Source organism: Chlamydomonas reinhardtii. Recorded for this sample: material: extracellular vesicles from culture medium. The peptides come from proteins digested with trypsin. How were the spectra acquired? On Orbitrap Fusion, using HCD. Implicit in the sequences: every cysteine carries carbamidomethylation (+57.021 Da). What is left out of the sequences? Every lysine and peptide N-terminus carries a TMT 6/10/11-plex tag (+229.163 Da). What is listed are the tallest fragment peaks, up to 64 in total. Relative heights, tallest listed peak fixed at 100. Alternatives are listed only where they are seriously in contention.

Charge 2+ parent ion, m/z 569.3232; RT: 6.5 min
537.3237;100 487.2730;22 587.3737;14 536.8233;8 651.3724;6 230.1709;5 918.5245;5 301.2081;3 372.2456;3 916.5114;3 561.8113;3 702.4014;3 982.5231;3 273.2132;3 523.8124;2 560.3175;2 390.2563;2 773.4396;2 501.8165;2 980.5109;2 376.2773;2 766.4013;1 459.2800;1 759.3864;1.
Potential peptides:
1. AAN(+0.98)GAM(+15.99)K, 98%
Monoisotopic mass: 1136.6265 Da
Matched intensity: 84%
Cleavages seen: 4 of 6
Stretches of unproven order: G4-M6
Annotated peaks:
230.1709 intact tag
273.2132 a1
301.2081 b1
372.2456 b2
376.2773 y1
459.2800 a3
487.2730 b3
537.3237 p-CH4SO^2
560.3175 p-H2O^2
587.3737 y4-CH4SO
651.3724 y4
702.4014 y5-CH4SO
766.4013 y5
773.4396 y6-CH4SO